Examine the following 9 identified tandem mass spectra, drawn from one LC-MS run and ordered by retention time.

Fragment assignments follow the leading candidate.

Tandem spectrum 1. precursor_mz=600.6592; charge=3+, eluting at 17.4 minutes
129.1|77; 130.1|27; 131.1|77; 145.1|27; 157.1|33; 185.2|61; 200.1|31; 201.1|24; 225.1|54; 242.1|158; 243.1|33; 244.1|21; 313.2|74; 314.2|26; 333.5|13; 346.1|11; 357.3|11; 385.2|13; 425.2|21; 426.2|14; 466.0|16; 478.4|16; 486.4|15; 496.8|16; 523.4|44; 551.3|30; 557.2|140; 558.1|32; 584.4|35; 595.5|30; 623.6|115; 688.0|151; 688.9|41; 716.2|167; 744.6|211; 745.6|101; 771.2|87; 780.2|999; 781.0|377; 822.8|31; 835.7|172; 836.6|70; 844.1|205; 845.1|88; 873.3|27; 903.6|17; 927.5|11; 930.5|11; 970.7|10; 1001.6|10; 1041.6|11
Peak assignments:
y8^2 523.4
y10^2 +AE 623.6
y11^2 +E 688.0
y12^2 +L 744.6
y13^2 +A 780.2
y14^2 +Q 844.1
b2 +IQ 242.1
b3 +A 313.2
y1-H2O 129.1
y13-H2O^2 771.2
b2-NH3 225.1
Leading candidate: IQALEAELREESQRK (good)
Error: +1.1 ppm | Explained intensity: 53% | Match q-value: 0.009

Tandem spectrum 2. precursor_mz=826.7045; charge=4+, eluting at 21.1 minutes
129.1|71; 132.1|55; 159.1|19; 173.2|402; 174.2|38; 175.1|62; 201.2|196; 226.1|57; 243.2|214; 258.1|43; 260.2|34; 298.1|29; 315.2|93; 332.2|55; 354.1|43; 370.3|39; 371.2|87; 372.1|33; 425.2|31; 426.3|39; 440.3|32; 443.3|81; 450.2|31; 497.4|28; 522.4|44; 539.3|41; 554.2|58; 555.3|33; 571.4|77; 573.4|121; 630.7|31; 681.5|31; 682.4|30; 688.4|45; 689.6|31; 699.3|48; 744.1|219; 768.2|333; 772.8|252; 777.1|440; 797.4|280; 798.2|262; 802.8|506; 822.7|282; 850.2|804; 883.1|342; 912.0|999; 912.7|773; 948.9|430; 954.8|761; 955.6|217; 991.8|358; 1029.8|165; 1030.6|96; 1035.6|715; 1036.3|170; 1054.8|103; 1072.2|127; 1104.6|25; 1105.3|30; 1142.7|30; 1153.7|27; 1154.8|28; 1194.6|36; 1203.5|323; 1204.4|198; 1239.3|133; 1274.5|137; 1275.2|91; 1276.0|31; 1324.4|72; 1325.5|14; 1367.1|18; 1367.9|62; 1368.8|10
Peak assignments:
y1 +R 175.1
y5 573.4
y6 +D 688.4
y9^2 +INK 522.4
y10 +V 1142.7
y14^2 797.4
y18^2 1054.8
y20^2 +TV 1154.8
y21^2 +P 1203.5
y21^3 802.8
y23^2 +AA 1274.5
y23^3 850.2
y24^3 +V 883.1
y25^3 +S 912.0
y26^3 +Q 954.8
y28^3 +NQ 1035.6
b2 +TV 201.2
b3 +N 315.2
b4 +Q 443.3
b5 +Q 571.4
b3-NH3 298.1
b4-H2O 425.2
b4-NH3 426.3
b5-NH3 554.2
a2 173.2
Leading candidate: TVNQQSVAAPTVKEEKPPEKVINKDVGIER (firm)
Error: +1.7 ppm | Explained intensity: 51% | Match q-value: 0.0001

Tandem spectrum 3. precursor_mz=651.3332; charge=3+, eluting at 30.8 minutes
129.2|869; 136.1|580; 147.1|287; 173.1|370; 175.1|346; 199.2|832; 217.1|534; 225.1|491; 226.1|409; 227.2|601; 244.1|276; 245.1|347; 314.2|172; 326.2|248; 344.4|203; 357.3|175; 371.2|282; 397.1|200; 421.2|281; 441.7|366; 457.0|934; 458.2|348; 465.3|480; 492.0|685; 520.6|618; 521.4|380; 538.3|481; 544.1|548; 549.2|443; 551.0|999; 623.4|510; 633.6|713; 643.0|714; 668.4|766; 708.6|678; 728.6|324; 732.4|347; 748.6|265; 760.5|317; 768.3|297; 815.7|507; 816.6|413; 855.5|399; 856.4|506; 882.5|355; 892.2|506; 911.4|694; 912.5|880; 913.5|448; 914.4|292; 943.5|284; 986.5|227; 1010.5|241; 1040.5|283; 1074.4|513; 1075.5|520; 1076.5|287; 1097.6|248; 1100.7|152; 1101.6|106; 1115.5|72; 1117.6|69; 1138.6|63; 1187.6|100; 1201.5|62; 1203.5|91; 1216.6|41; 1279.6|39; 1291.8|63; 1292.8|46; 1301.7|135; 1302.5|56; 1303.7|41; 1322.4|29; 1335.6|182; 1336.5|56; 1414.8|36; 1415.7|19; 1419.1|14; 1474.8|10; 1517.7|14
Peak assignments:
y1 +K 147.1
y3 +HS 371.2
y7 856.4
y8 +S 943.5
y9 +P 1040.5
y9^2 520.6
y10 +G 1097.6
y12 +GF 1301.7
y13 +I 1414.8
b2 +SH 225.1
b3 +T 326.2
b5 +IV 538.3
b8 +IGF 855.5
b9 +G 912.5
b9^2 457.0
y1-H2O 129.2
y14-H2O^2 748.6
b4-H2O 421.2
y10^2 or b11^2 549.2
b9+i 913.5
y12+i 1302.5
y13+i 1415.7
Leading candidate: SHTIVIGFGPSEVQEHSK (firm)
Error: -1.1 ppm | Explained intensity: 31% | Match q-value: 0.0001

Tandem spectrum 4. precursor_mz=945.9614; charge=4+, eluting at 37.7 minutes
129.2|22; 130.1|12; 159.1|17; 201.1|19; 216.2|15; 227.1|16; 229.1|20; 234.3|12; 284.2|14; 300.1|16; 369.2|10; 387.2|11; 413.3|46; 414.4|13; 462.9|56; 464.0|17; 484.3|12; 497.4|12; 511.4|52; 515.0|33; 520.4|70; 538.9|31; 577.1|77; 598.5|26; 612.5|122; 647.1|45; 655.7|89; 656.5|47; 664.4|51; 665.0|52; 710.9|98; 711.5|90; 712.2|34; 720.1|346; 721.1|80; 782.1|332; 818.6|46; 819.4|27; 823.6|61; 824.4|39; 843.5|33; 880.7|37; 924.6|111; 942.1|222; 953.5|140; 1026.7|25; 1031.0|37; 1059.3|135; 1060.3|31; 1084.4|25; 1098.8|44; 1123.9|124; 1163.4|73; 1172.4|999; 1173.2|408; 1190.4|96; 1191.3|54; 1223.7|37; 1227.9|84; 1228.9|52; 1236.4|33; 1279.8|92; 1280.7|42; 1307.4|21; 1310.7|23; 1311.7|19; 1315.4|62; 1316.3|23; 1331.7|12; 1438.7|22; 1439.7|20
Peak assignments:
y2 +SK 234.3
y5 +GTQ 520.4
y15^2 823.6
y20^2 1059.3
y22^2 +PE 1172.4
y22^3 782.1
y23^2 +Q 1236.4
y25^2 +AS 1315.4
y27^3 +PM 953.5
b3 +RKQ 413.3
b8 924.6
b8^2 462.9
b9^2 +P 511.4
b10^2 +M 577.1
b11 +A 1223.7
b11^2 612.5
b12 +S 1310.7
b12^2 655.7
b13 +Q 1438.7
b13^2 720.1
b13-H2O^2 710.9
y21^2 or y32^3 1123.9
y24^2 or b24-H2O^2 1279.8
b3+i 414.4
b12+i 1311.7
b13+i 1439.7
Leading candidate: RKQPPTSEPMASQPEGSLVDGQRVPDTAWDGTQSK (good)
Error: -0.2 ppm | Explained intensity: 60% | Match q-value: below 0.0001

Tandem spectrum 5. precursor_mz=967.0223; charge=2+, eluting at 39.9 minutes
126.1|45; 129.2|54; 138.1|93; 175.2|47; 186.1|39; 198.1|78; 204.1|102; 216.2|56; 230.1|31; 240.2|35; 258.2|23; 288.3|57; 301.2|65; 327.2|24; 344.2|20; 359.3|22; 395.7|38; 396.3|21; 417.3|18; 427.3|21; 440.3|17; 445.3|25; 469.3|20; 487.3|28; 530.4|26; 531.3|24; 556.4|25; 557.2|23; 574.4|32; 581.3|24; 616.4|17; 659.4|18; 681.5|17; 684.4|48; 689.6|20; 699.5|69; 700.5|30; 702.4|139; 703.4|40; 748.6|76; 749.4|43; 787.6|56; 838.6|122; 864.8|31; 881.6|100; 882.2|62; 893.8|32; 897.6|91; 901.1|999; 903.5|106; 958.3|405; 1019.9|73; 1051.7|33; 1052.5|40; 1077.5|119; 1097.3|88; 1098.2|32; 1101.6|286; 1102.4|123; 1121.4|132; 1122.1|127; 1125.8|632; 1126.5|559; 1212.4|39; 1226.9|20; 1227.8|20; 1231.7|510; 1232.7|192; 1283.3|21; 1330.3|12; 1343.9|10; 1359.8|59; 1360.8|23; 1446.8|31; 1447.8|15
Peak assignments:
y1 +R 175.2
y2 +L 288.3
y3 +E 417.3
y4 +L 530.4
y5 +E 659.4
y6 +Q 787.6
y10 1231.7
y11 +K 1359.8
y12 +S 1446.8
y14^2 +TQ 838.6
b2 +EK 258.2
b3 +T 359.3
b4 +Q 487.3
b5 +S 574.4
b6 +K 702.4
b2-H2O 240.2
b4-H2O 469.3
b5-H2O 556.4
b6-H2O 684.4
a2 230.1
prec-H2O^2 958.3
b6+i 703.4
y10+i 1232.7
y11+i 1360.8
y12+i 1447.8
Leading candidate: EKTQSKPFSIQELELR (firm)
Error: -0.8 ppm | Explained intensity: 30% | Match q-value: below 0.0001

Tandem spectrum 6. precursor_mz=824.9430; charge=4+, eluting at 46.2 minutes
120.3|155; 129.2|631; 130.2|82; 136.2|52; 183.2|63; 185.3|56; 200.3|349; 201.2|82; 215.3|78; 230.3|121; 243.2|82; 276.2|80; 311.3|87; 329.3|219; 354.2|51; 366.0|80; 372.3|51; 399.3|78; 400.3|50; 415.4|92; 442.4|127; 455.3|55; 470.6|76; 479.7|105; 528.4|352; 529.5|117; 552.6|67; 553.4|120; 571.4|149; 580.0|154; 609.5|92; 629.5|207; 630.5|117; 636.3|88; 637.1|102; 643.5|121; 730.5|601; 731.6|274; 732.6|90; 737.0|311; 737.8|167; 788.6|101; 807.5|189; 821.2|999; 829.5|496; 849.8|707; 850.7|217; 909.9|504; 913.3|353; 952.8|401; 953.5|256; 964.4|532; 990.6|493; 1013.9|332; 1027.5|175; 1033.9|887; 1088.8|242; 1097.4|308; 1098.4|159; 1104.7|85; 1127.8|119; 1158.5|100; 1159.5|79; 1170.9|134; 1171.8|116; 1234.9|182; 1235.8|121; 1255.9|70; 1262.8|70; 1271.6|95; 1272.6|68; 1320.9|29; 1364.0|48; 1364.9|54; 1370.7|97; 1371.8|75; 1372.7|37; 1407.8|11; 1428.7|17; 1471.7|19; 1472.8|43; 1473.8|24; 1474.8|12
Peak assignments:
y4 528.4
y5 +T 629.5
y6 +T 730.5
y6^2 366.0
y7^2 +V 415.4
y8^2 +Q 479.7
y9 +F 1104.7
y11 +GT 1262.8
y13 +PL 1472.8
y15^2 +PA 821.2
y16^2 +G 849.8
y18^2 +TK 964.4
y18^3 643.5
y19^2 +V 1013.9
y23^2 1255.9
y25^2 +SE 1364.0
y25^3 909.9
y27^3 +IE 990.6
b2 +AK 200.3
b3 +E 329.3
b4 +I 442.4
b5 +E 571.4
b10 1158.5
b10^2 580.0
b11 +L 1271.6
b11^2 636.3
b12 +V 1370.7
b17^2 913.3
b21^2 1097.4
b22^2 +F 1170.9
b23^2 +Q 1234.9
y1-H2O 129.2
b2-NH3 183.2
b3-H2O 311.3
b9-NH3 1027.5
y26^3 or b18-H2O^2 952.8
F immonium 120.3
y4+i 529.5
y6+i 731.6
b10+i 1159.5
b11+i 1272.6
b12+i 1371.8
y13+i 1473.8
Leading candidate: AKEIESEEQNLVTKGPAPLGTFQVTTPQRK (firm)
Error: +0.5 ppm | Explained intensity: 66% | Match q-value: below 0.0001

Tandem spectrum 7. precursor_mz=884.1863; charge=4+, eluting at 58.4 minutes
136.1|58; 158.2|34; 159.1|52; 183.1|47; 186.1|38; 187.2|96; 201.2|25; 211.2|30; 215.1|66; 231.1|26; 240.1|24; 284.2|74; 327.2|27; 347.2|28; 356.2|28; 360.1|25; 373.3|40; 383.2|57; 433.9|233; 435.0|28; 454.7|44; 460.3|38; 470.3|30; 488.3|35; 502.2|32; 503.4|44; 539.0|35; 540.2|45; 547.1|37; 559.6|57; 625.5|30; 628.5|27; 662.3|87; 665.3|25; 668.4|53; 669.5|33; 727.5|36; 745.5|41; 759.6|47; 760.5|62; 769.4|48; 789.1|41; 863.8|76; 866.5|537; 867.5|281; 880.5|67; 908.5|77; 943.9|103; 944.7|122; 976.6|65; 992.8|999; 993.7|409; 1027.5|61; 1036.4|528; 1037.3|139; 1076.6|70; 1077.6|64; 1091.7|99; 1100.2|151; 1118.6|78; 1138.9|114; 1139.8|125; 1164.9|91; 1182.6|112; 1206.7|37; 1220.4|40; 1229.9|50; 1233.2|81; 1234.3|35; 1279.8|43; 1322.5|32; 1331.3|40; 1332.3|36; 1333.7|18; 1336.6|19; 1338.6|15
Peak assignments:
y4 540.2
y5 +Q 668.4
y6 +T 769.4
y7 +P 866.5
y7^2 433.9
y9 +PI 1076.6
y16^2 943.9
y17^2 +P 992.8
y17^3 662.3
y18^2 +S 1036.4
y19^2 +Q 1100.2
y20^2 +E 1164.9
y22^2 +TE 1279.8
y23^2 +C 1331.3
b2 +IT 215.1
b5 +SVS 488.3
b8 +TGN 760.5
b10 +LC 976.6
b12 +TE 1206.7
y1-NH3 158.2
b3-H2O 284.2
b4-H2O 383.2
b5-H2O 470.3
a2 187.2
Y immonium 136.1
y7+i 867.5
Leading candidate: ITSVSTGNLCTEEQSPPPRPEAYPIPTQTYTR (firm)
Error: +0.5 ppm | Explained intensity: 58% | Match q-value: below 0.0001

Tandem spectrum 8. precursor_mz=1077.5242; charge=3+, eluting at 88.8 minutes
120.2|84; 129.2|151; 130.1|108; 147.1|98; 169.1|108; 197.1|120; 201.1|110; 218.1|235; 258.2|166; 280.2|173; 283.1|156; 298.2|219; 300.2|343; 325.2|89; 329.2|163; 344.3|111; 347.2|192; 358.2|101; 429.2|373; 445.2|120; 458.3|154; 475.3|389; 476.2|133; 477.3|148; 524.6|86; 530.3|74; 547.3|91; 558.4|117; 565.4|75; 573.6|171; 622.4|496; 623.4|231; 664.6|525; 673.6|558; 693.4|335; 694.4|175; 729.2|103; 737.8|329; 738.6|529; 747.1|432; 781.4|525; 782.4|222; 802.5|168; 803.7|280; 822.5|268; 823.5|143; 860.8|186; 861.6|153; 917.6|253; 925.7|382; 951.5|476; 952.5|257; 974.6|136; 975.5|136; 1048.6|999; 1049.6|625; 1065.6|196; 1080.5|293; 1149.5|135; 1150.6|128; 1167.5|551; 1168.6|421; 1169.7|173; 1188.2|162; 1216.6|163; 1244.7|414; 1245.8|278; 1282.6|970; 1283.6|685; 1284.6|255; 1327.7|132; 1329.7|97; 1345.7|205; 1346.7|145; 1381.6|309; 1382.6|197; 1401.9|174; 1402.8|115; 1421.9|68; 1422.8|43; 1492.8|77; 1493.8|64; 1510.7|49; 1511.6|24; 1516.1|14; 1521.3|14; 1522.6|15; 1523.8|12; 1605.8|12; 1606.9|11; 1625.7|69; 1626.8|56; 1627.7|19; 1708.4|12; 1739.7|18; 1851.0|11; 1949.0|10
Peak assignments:
y1 +K 147.1
y2 +A 218.1
y3 +E 347.2
y4 +Q 475.3
y5 +F 622.4
y6 +A 693.4
y7 +E 822.5
y8 +E 951.5
y9 +E 1080.5
y10 +S 1167.5
y11 +D 1282.6
y12 +V 1381.6
y13 +E 1510.7
y14 +D 1625.7
y25^2 1401.9
b3 +NGQ 300.2
b4 +E 429.2
b7 +PVR 781.4
b10 +PGL 1048.6
b11^2 +P 573.6
b12 +V 1244.7
b13 +T 1345.7
b13^2 673.6
b14 +F 1492.8
b14^2 747.1
b15 +I 1605.8
b15^2 803.7
b17^2 +DE 925.7
b18 +V 1949.0
b18^2 975.5
y1-H2O 129.2
y2-NH3 201.1
y3-H2O 329.2
y4-NH3 458.3
y10-H2O 1149.5
b3-NH3 283.1
b13-H2O 1327.7
b14-H2O^2 737.8
b16^2 or y15-H2O^2 860.8
y22-H2O^2 or a12 1216.6
F immonium 120.2
y4+i 476.2
y5+i 623.4
y6+i 694.4
b7+i 782.4
y7+i 823.5
y8+i 952.5
b10+i 1049.6
y10+i 1168.6
b12+i 1245.8
y11+i 1283.6
b13+i 1346.7
y12+i 1382.6
b14+i 1493.8
y13+i 1511.6
b15+i 1606.9
y14+i 1626.8
Leading candidate: NGQEPVRPGLPVTFIDEVDSEEEAFQEAK (firm)
Error: +2.9 ppm | Explained intensity: 75% | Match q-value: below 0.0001

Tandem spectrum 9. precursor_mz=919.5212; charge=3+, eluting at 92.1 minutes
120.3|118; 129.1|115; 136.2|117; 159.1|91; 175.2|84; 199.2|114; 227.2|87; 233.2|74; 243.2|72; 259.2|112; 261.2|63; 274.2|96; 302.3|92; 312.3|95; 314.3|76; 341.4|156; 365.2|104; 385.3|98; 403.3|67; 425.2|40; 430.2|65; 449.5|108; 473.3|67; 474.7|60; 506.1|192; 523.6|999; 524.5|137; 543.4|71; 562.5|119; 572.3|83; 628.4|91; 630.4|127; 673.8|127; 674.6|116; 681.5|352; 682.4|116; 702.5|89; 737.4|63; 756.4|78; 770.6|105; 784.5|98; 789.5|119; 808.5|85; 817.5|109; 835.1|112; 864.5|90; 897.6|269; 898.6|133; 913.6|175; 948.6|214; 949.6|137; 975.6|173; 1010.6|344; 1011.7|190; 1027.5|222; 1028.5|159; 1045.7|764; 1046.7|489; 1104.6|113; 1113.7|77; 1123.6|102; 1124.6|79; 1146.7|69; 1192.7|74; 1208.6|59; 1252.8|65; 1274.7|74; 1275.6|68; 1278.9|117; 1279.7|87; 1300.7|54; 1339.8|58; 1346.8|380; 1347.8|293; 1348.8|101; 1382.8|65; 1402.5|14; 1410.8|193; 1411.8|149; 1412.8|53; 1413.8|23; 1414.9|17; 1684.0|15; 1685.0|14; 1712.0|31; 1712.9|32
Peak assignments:
y1 +R 175.2
y7 681.5
y7^2 341.4
y10 +PAV 948.6
y11 +P 1045.7
y11^2 523.6
y12 +F 1192.7
y14 +PG 1346.8
y14^2 673.8
y17^2 +ESA 817.5
b7 784.5
b8 +L 897.6
b8^2 449.5
b9 +I 1010.6
b9^2 506.1
b10 +I 1123.6
b10^2 562.5
b11 +E 1252.8
b12 +S 1339.8
b13 +A 1410.8
b16 +PGF 1712.0
y17-H2O^2 808.5
b4-NH3 425.2
a7 756.4
prec-H2O^3 913.6
F immonium 120.3
y7+i 682.4
b8+i 898.6
y10+i 949.6
b9+i 1011.7
y11+i 1046.7
b10+i 1124.6
y14+i 1347.8
b13+i 1411.8
b16+i 1712.9
Leading candidate: TIRADNILIIESAPGFPPAVPPAAGIR (good)
Error: +1.2 ppm | Explained intensity: 61% | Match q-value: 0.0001

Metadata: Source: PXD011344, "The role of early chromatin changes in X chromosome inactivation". Organism(s): Mus musculus. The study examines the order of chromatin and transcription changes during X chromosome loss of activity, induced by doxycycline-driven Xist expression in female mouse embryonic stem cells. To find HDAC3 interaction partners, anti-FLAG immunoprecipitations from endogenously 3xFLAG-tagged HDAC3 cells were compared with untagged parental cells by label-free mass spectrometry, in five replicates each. Digestion protease: trypsin. Spectra were acquired by HCD fragmentation; the instrument was Orbitrap Fusion. Fragment m/z values are accurate only to about 0.5.